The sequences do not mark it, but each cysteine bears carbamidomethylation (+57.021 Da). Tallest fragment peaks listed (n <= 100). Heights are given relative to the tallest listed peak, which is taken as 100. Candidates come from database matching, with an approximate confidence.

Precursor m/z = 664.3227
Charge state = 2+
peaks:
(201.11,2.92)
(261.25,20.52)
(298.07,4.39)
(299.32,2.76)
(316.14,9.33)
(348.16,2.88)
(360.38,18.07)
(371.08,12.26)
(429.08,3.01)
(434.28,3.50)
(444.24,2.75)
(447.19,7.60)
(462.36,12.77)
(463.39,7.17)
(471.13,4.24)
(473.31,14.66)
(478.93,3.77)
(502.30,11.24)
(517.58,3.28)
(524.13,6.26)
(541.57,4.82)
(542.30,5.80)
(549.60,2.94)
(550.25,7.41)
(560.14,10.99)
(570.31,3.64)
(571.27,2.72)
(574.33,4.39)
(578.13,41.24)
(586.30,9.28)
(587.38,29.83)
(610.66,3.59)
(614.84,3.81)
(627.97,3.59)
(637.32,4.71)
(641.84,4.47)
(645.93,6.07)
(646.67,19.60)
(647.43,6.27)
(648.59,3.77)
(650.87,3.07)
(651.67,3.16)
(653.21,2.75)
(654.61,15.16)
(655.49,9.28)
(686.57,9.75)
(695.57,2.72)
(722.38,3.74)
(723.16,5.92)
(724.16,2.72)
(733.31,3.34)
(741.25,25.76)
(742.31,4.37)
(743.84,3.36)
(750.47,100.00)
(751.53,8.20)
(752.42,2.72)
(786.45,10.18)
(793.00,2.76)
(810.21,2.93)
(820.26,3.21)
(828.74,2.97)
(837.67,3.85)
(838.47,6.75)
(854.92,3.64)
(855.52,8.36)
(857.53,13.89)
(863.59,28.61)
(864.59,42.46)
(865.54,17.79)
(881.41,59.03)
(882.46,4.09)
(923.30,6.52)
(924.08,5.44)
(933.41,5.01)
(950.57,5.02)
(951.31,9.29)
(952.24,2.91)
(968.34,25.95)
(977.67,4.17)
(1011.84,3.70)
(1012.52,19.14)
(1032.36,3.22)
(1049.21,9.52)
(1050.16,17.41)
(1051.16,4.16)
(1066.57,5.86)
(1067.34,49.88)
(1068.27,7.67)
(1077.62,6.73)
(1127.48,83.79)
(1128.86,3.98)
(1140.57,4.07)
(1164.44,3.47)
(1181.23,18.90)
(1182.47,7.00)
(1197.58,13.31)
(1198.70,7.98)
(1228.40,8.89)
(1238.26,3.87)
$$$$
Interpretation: VTDMMYNLVNK
Reliability: near certain, 99%
Chemical formula: C57H94N14O18S2
Calculated monoisotopic mass: 1326.6312 Da
Residues the ladder does not order: N10-K11
Peak identities:
y2: 261.25
y3: 360.38
y4: 473.31
y5: 587.38
y6: 750.47
y7: 881.41
y8: 1012.52
y9: 1127.48
y10: 1228.40
b2: 201.11
b3: 316.14
b4: 447.19
b5: 578.13
b6: 741.25
b7: 855.52
b8: 968.34
b9: 1067.34
y5-NH3: 570.31
y6-NH3: 733.31
b3-H2O: 298.07
b4-H2O: 429.08
b5-H2O: 560.14
b6-H2O: 723.16
b8-NH3: 951.31
b10-NH3: 1164.44
b6-H2O isotope: 724.16
b6 isotope: 742.31
y6 isotope: 751.53
y7 isotope: 882.46
b8-NH3 isotope: 952.24
b9 isotope: 1068.27

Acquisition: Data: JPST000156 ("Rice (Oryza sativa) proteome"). Species sampled: Oryza sativa. Experimental condition: material: undifferentiated cultured cells; extract: tryptic digest. Digestion protease: trypsin. Acquisition was done on LTQ Orbitrap. Fragment masses are of low resolution, good to about 0.5 m/z.